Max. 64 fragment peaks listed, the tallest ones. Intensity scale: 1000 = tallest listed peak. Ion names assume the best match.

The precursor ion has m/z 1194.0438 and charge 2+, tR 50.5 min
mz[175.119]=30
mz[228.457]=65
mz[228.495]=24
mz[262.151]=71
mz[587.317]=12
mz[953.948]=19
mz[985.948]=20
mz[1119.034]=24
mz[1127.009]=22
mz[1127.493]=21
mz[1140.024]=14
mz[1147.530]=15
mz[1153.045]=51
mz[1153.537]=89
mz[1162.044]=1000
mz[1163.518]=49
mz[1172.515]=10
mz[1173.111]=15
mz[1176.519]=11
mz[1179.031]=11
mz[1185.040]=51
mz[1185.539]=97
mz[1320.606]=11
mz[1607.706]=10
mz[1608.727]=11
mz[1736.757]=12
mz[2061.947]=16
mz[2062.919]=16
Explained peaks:
mz,ion
175.119,y1 +R
262.151,y2 +S
985.948,y17(2+)
1736.757,b16
587.317,y5-64
953.948,y17-64(2+)
2061.947,b19-64
1162.044,precursor-64(2+)
1185.040,precursor-18(2+)
1185.539,precursor-17(2+)
Top hit: LSSEMNTSTVNSAREELM(+15.99)ESR (80%); else LSSEM(+15.99)NTSTVNSAREELMESR (10%)
Protein match: Lamin-B1 (LMNB1, P20700); Protein positions: 277-297; Observed mass: 2386.073 Da

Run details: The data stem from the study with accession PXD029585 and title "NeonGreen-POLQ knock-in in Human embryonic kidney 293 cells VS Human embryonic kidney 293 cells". The sample derives from Homo sapiens. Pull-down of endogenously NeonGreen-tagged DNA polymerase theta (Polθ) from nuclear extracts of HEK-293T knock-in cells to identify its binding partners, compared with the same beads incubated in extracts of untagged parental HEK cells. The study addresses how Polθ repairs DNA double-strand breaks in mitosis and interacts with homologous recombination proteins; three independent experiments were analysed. The proteins underwent trypsin digestion. Recorded with HCD fragmentation (instrument: Orbitrap Exploris 480).